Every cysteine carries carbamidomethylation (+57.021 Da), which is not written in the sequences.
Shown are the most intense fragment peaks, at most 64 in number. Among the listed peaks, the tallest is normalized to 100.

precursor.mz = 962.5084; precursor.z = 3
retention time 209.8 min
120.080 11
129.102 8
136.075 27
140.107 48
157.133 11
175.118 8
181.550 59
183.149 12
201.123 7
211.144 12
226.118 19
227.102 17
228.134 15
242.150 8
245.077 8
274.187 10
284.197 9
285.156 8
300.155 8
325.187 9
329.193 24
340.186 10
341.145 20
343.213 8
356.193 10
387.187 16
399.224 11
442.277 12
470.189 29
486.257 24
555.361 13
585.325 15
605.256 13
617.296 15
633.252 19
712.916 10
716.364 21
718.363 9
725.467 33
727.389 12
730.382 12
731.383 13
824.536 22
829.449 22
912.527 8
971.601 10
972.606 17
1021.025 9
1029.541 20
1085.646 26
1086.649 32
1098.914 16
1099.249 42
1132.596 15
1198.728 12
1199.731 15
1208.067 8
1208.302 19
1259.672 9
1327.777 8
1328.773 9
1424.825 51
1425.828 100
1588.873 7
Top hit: VSDK(+56.03)VMIPQDEYPEINFVGLLIGPR
Probability: 85%
Error: -0.4 ppm
Backbone bonds with an ion: 15 of 24
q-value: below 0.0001
Taxon: Homo sapiens
Observed mass: 2884.503 Da
Marked peaks:
y1 175.118
y3 329.193
y4 442.277
y5 555.361
y7 725.467
y8 824.536
y9 971.601
y10 1085.646
y11 1198.728
y12 1327.777
y13 1424.825
y13²⁺ 712.916
b4 486.257
b5 585.325
b6 716.364
b7 829.449
int. GLL 284.197
int. PEI 340.186
int. PQD 341.145
int. SDK(+56.03) 387.187
int. DK(+56.03)V 399.224
int. PQDE 470.189
int. PQDEY 633.252
imm. F 120.080
imm. Y 136.075
y10+i 1086.649
y11+i 1199.731
y12+i 1328.773

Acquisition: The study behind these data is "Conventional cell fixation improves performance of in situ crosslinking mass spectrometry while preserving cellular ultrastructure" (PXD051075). Species listed for the study: Escherichia coli and Homo sapiens. Experimental condition: strain: A549; material: cells; treatment: no fixation; dose: 1 mM labeling reagent; time: 30 min labeling; medium: Ham's F-12K with 10% FBS. Proteolytic enzyme: trypsin. Instrument used: Orbitrap Eclipse. Fragmentation used: HCD.